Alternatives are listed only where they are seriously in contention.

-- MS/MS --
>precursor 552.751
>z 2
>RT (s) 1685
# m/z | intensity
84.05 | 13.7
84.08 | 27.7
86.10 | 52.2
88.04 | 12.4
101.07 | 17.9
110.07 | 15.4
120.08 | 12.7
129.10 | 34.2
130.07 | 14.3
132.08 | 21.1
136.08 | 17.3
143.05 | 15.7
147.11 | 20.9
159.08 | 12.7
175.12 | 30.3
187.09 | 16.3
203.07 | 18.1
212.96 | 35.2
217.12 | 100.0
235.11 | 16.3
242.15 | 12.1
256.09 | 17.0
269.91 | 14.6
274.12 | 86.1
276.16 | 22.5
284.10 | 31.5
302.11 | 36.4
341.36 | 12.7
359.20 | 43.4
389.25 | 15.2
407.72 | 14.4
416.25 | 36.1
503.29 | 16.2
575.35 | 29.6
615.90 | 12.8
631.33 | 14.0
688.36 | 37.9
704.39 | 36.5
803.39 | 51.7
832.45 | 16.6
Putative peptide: DWDGQSPATK
Estimated probability: 0.99
Mods: none
Bond coverage: 6 of 9
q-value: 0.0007
Protein match: Dihydropyrimidine dehydrogenase [NADP(+)] (DPYD, Q28007)
Protein positions: 848-857
Observed mass: 1103.487 Da
Order not shown by the fragments: D1-W2, P7-T9
Peak annotations: a2 274.12 | y8 803.39 | y7 688.36 | b2 302.11 | y4 416.25 | y1-H2O 129.10 | b2-H2O 284.10 | imm. K-NH3 84.08 | y1 147.11 | imm. Q 101.07 | y5 503.29 | y6 631.33 | imm. Q-NH3 84.05 | a1 88.04

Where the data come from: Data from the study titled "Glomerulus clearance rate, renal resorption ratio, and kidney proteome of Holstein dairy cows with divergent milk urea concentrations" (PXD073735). Biological source: Bos taurus. Sample details: strain: German Holstein; material: kidney cortex and medulla; medium: total mixed ration, 15% crude protein. Enzymatic digestion was performed using trypsin. MS/MS acquired on Q Exactive HF.